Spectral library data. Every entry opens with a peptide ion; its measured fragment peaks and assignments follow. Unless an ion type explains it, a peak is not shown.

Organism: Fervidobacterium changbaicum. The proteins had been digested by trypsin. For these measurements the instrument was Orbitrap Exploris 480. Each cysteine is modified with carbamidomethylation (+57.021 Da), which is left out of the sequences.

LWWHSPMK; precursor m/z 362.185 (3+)
129.102 : 423 = y1-H2O; 130.086 : 348 = y1-NH3; 147.113 : 492 = y1; 159.091 : 999 = W immonium; 272.177 : 167 = a2; 278.152 : 140 = y2;
375.205 : 418 = y3; 384.680 : 228 = y6-NH3 2+; 462.237 : 288 = y4; 581.284 : 176 = y5-H2O; 599.295 : 154 = y5; 785.382 : 92 = y6
How sure: 0.99